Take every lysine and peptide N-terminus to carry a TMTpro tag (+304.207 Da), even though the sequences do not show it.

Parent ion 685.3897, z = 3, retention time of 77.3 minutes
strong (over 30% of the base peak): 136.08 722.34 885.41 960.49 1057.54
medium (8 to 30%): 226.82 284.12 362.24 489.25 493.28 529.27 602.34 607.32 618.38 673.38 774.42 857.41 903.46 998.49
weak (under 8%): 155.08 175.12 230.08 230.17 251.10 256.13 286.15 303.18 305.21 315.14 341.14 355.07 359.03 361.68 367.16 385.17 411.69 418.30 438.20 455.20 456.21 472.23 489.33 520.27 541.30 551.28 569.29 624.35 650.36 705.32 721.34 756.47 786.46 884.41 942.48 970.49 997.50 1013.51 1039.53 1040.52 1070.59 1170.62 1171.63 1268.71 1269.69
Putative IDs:
1) LAEPAPTGEQLQNILR [good]
Modified residues: only the fixed ones
Elemental formula: C84[13C]7H153N23[15N]2O28
Mass error: -1.0 ppm
Matched intensity: 6%
Measured neutral mass: 2053.147 Da
Fragment assignments:
175.12 y1
305.21 cleaved tag
418.30 b1
489.33 b2
618.38 b3
756.47 y6
786.46 b5
1070.59 y9
1170.62 b9
1171.63 y10
1268.71 y11
Probably mixed in: GMNDYLPGETAIWQR (3+), giving y2 303.18, y3 489.25, b2 493.28, y4 602.34, b3 607.32, y5 673.38, b4 722.34, y6 774.42, b5 885.41, y7 903.46, y8 960.49, b6 998.49, y9 1057.54

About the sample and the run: Cleaved with trypsin. Tandem mass spectra were obtained on Orbitrap Fusion Lumos.